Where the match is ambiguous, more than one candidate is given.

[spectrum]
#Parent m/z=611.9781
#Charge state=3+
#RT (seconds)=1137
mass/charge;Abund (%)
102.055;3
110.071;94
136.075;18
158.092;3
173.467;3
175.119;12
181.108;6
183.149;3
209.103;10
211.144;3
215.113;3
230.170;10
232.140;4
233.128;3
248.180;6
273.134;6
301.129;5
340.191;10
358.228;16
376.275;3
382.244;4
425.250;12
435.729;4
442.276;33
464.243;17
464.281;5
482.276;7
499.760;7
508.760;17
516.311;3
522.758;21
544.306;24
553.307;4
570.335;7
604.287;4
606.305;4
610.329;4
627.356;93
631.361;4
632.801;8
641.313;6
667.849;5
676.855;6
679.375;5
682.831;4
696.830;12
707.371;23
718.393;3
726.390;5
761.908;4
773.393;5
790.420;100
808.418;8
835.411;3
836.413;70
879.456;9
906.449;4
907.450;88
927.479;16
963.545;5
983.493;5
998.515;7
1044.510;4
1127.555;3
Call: (+229.16)-QWYEAHYGQPLGR
Conf.: high, 99%
Mods: a TMT 6/10/11-plex tag on the N-terminus
Formula: C82[13C]4H121N22[15N]O22
Calculated mass: 1832.9161 Da
Precursor mass error: -2.0 ppm
Explained intensity: 87%
Source protein: 40S ribosomal protein S8 (CTHT_0005360, G0RY45)
Species: Chaetomium thermophilum
Neutral mass: 1832.912 Da
Order not shown by the fragments: P10-L11
Fragment assignments:
  102.055 immonium E
  110.071 immonium H
  136.075 immonium Y
  158.092 y1-NH3
  175.119 y1
  181.108 internal AH-CO
  183.149 internal PL-CO
  209.103 internal AH
  211.144 internal PL
  215.113 y2-NH3
  230.170 intact tag
  232.140 y2
  273.134 internal HY-CO
  301.129 internal HY
  358.228 b1
  425.250 y4-NH3
  442.276 y4
  464.243 y8++
  499.760 y9++
  516.311 a2
  522.758 b6++
  544.306 b2
  553.307 y5-NH3
  570.335 y5
  604.287 b7++
  606.305 parent-NH3+++
  610.329 y6-NH3
  627.356 y6
  632.801 b8++
  679.375 a3
  696.830 b9++
  707.371 b3
  773.393 y7-NH3
  790.420 y7
  808.418 a4
  836.413 b4
  879.456 a5
  907.450 b5
  927.479 y8
  998.515 y9
  1044.510 b6
  1127.555 y10

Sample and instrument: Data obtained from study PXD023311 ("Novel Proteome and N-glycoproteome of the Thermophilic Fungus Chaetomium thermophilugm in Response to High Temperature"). Species: Thermochaetoides thermophila. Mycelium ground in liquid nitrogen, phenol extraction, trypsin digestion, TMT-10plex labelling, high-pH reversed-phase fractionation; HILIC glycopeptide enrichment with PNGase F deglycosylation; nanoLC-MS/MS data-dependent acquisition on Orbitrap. Experimental condition: strain: CGMCC 3.17990; material: mycelium; medium: CCM medium; time: 3 days growth; temperature: 30, 50 and 55 °C mixed in one TMT set; fraction: 8. Cleaved with trypsin. Acquired on Q Exactive Plus with HCD.